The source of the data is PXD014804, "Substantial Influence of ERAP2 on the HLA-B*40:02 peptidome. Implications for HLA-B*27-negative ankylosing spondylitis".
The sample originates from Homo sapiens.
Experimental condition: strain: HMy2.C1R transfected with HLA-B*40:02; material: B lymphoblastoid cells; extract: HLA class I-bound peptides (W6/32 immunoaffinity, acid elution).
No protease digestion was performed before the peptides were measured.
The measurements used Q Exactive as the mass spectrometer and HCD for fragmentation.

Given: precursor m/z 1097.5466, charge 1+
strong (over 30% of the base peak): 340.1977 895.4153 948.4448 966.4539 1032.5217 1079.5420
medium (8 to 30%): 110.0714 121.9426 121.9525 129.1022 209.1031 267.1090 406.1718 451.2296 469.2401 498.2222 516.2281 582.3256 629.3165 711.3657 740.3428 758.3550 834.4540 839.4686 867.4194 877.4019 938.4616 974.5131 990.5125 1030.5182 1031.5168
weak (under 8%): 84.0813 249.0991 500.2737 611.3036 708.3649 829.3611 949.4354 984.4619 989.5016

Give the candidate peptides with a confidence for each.
EEKEIEHAL
Est. probability: 0.99

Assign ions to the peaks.
imm. K-NH3 = 84.08 | imm. H = 110.07 | HA internal = 209.10 | EH-H2O internal = 249.10 | EH internal = 267.11 | y3 = 340.20 | y4-H2O = 451.23 | y4 = 469.24 | b4-H2O = 498.22 | EKEI internal = 500.27 | b4 = 516.23 | y5 = 582.33 | b5-H2O = 611.30 | b5 = 629.32 | y6 = 711.37 | b6-H2O = 740.34 | b6 = 758.36 | y7 = 839.47 | a7 = 867.42 | b7-H2O = 877.40 | b7 = 895.42 | a8 = 938.46 | b8-H2O = 948.44 | b8-NH3 = 949.44 | b8 = 966.45 | precursor-H2O = 1079.54